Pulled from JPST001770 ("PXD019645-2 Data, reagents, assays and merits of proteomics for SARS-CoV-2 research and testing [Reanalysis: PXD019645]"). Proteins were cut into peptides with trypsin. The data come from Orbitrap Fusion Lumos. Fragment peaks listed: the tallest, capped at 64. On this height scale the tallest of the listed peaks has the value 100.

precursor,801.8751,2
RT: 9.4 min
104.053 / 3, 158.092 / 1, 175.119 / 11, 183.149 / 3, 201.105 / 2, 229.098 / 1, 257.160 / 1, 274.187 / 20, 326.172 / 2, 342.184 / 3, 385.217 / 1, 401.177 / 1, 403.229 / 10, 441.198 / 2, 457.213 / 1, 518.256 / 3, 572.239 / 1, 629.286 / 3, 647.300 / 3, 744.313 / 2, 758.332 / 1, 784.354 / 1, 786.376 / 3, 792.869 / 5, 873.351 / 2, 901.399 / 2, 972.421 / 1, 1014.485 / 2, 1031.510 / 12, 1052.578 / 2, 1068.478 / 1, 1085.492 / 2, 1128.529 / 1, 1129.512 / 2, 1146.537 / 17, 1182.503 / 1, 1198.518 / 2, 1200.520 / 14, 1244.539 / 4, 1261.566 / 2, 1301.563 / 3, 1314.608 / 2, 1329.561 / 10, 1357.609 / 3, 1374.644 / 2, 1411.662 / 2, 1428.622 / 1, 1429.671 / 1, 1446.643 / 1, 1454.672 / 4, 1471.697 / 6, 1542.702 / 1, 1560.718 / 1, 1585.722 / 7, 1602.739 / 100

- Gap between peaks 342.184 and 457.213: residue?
  The step is 115.029; aspartate (D) has residue mass 115.027 and matches it.

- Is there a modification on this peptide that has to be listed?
  No reportable modification.

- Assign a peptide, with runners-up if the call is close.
  MPLDDLDREDEVR
Assignment confidence: near certain, 99%

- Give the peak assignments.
  y1 = 175.12, y2 = 274.19, y3 = 403.23, y4 = 518.26, y5 = 647.30, y8 = 1031.51, y9 = 1146.54, y10 = 1261.57, y11 = 1374.64, y12 = 1471.70, b2 = 229.10, b3 = 342.18, b4 = 457.21, b5 = 572.24, b9 = 1085.49, b10 = 1200.52, b11 = 1329.56, b12 = 1428.62, y1-NH3 = 158.09, y2-NH3 = 257.16, y3-H2O = 385.22, y5-H2O = 629.29, y6-NH3 = 786.38, y7-NH3 = 901.40, y8-NH3 = 1014.49, y9-H2O = 1128.53, y9-NH3 = 1129.51, y10-NH3 = 1244.54, y11-NH3 = 1357.61, y12-NH3 = 1454.67, b10-H2O = 1182.50, a2 = 201.11, a11 = 1301.56, p-H2O++ = 792.87, p = 1602.74, int PLD = 326.17, int DRE = 401.18, int PLDD = 441.20, imm(M) = 104.05

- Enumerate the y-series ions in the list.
  y1, y2, y3, y4, y5, y8, y9, y10, y11 and y12.

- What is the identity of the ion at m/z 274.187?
  Identity of m/z 274.187: y2 - the last 2 residues (VR), charge 1+.

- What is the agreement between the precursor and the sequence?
  Against the calculated m/z of 801.8750, the error is +0.1 ppm.